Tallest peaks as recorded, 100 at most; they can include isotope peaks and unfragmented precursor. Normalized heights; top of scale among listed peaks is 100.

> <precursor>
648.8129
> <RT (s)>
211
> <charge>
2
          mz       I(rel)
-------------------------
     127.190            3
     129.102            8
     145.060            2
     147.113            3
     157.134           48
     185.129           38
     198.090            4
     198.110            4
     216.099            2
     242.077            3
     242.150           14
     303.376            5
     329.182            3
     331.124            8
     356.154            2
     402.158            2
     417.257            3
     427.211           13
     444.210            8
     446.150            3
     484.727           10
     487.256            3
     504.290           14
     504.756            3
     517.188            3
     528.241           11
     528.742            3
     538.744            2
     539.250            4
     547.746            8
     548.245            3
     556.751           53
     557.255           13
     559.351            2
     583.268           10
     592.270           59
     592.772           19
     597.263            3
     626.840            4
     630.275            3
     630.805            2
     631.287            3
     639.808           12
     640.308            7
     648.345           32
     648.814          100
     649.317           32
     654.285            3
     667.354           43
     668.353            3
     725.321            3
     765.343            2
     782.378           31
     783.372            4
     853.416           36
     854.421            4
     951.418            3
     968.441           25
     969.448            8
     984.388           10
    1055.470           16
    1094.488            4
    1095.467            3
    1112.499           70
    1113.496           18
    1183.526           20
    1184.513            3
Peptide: LAGSDADYSNRK
Confidence: 0.99
Mass error: +0.5 ppm
Intensity explained: 88%
Bond coverage: 10 of 11
Measured neutral mass: 1295.611 Da
Residues whose order the peaks leave open: N10-R11
Assignments: 147.11 is y1 | 417.26 is y3 | 504.29 is y4 | 667.35 is y5 | 782.38 is y6 | 853.42 is y7 | 427.21 is y7^2+ | 968.44 is y8 | 484.73 is y8^2+ | 1055.47 is y9 | 528.24 is y9^2+ | 1112.50 is y10 | 556.75 is y10^2+ | 1183.53 is y11 | 592.27 is y11^2+ | 185.13 is b2 | 242.15 is b3 | 329.18 is b4 | 444.21 is b5 | 630.28 is b7 | 129.10 is y1-H2O | 487.26 is y4-NH3 | 951.42 is y8-NH3 | 1094.49 is y10-H2O | 1095.47 is y10-NH3 | 547.75 is y10-H2O^2+ | 583.27 is y11-H2O^2+ | 157.13 is a2 | 639.81 is parent-H2O^2+ | 648.81 is parent^2+ | 145.06 is internal GS | 216.10 is internal AGS | 331.12 is internal AGSD | 528.74 is y9^2+ iso1 | 548.25 is y10-H2O^2+ iso1 | 557.26 is y10^2+ iso1 | 592.77 is y11^2+ iso1 | 640.31 is parent-H2O^2+ iso1 | 649.32 is parent^2+ iso1 | 668.35 is y5 iso1 | 854.42 is y7 iso1 | 969.45 is y8 iso1 | 1113.50 is y10 iso1

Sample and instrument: Proteins were subjected to digestion with trypsin. Fragmentation used: HCD.